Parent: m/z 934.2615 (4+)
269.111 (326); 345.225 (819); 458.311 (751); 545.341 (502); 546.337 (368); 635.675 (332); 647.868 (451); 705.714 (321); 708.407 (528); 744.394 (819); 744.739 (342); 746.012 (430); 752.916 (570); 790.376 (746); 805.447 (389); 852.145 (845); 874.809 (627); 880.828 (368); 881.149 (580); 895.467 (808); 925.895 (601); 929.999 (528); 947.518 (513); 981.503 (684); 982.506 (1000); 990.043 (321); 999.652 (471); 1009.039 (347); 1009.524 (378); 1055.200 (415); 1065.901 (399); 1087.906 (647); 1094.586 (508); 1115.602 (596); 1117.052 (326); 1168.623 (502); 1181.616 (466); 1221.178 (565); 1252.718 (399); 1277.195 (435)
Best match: HVGDLGNVKADKNGVAIVDIVDPLISLSGEYSIIGR
How sure: very likely, 90%
Lower-ranked matches: none found
Mods: none
Calculated monoisotopic mass: 3733.0050 Da
Precursor error: +3.2 ppm
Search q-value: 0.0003
Observed mass: 3733.017 Da
Residues whose order the peaks leave open: H1-V21, P23-I25, G29-E30, I34-R36
Annotation:
269.111 (326) [?]; 345.225 (819) [y3]; 458.311 (751) [y4]; 545.341 (502) [y5]; 546.337 (368) [?]; 635.675 (332) [?]; 647.868 (451) [?]; 705.714 (321) [b21(3+)]; 708.407 (528) [y6]; 744.394 (819) [b15-17(2+)]; 744.739 (342) [?]; 746.012 (430) [?]; 752.916 (570) [y14(2+)]; 790.376 (746) [?]; 805.447 (389) [?]; 852.145 (845) [?]; 874.809 (627) [?]; 880.828 (368) [b26(3+)]; 881.149 (580) [?]; 895.467 (808) [?]; 925.895 (601) [?]; 929.999 (528) [precursor-17(4+)]; 947.518 (513) [b28(3+)]; 981.503 (684) [y9]; 982.506 (1000) [?]; 990.043 (321) [?]; 999.652 (471) [?]; 1009.039 (347) [?]; 1009.524 (378) [b30(3+)]; 1055.200 (415) [?]; 1065.901 (399) [?]; 1087.906 (647) [?]; 1094.586 (508) [y10]; 1115.602 (596) [b22(2+)]; 1117.052 (326) [?]; 1168.623 (502) [?]; 1181.616 (466) [y11]; 1221.178 (565) [?]; 1252.718 (399) [?]; 1277.195 (435) [b25(2+)]

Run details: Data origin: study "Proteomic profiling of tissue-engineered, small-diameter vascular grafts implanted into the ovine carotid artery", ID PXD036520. Taxon: Ovis aries. The enzyme used for digestion was trypsin. MS used: timsTOF Pro.